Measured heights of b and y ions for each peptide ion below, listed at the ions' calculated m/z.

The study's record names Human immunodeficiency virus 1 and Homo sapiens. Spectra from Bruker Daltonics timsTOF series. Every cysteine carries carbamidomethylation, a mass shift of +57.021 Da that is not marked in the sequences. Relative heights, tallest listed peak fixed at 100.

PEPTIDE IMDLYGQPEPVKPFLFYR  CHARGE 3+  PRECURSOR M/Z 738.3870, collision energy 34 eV
245.132 34 b_2
360.159 94 b_3
473.243 45 b_4
485.251 58 y_3
485.779 27 y_7(2+)
535.313 40 y_8(2+)
583.840 32 y_9(2+)
598.335 25 y_4
636.306 50 b_5
693.328 53 b_6
696.887 31 y_11(2+)
745.403 20 y_5
760.917 27 y_12(2+)
789.427 32 y_13(2+)
808.413 24 b_14(2+)
821.386 21 b_7
842.456 25 y_6
870.959 30 y_14(2+)
918.439 48 b_8
927.501 42 y_15(2+)
985.015 100 y_16(2+)
1050.535 28 y_17(2+)
1166.672 38 y_9
1392.767 27 y_11

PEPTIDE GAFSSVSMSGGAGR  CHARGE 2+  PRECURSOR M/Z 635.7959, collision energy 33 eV
276.134 49 b_3
303.178 45 y_3
360.199 35 y_4
363.166 44 b_4
417.220 65 y_5
450.198 36 b_5
504.252 44 y_6
549.267 34 b_6
635.293 69 y_7
636.299 53 b_7
722.325 100 y_8
821.393 74 y_9
908.425 56 y_10
995.457 67 y_11
1142.526 66 y_12

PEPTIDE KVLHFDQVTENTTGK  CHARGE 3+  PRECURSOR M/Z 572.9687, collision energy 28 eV
305.182 17 y_3
370.708 26 b_6(2+)
375.685 17 y_7(2+)
406.230 12 y_4
425.219 36 y_8(2+)
434.737 25 b_7(2+)
478.314 24 b_4
484.272 19 b_8(2+)
489.249 39 y_9(2+)
520.273 42 y_5
534.795 27 b_9(2+)
546.762 38 y_10(2+)
599.317 23 b_10(2+)
620.296 19 y_11(2+)
625.382 23 b_5
649.315 38 y_6
656.338 17 b_11(2+)
688.826 17 y_12(2+)
740.409 20 b_6
745.368 28 y_13(2+)
750.363 100 y_7
794.902 15 y_14(2+)
849.431 20 y_8
868.468 22 b_7
967.536 18 b_8
977.490 17 y_9
1239.585 14 y_11

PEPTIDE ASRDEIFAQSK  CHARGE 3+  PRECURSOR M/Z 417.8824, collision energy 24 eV
234.145 33 y_2
290.658 35 y_5(2+)
347.200 19 y_6(2+)
362.203 30 y_3
410.203 50 b_7(2+)
430.204 28 b_4
433.241 95 y_4
547.285 33 y_9(2+)
559.247 100 b_5
580.309 57 y_5
590.801 58 y_10(2+)
672.331 46 b_6
693.393 37 y_6
819.400 29 b_7
822.436 23 y_7

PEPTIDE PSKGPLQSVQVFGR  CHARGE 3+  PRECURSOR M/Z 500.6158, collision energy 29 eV
313.187 28 b_3
370.208 80 b_4
379.209 43 y_3
398.222 46 b_8(2+)
447.756 100 b_9(2+)
460.751 40 y_8(2+)
478.277 32 y_4
580.345 27 b_6
594.330 28 y_11(2+)
606.336 51 y_5
658.378 24 y_12(2+)
701.894 47 y_13(2+)
705.404 31 y_6
708.404 24 b_7
792.436 29 y_7
795.436 26 b_8
920.495 21 y_8

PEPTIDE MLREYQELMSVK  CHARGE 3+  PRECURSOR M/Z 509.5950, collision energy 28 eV
333.213 56 y_3
411.202 56 b_6(2+)
464.254 81 y_4
475.724 58 b_7(2+)
530.276 52 b_4
563.776 73 y_9(2+)
577.338 100 y_5
641.827 38 y_10(2+)
693.339 42 b_5
698.369 92 y_11(2+)
706.380 59 y_6
821.397 94 b_6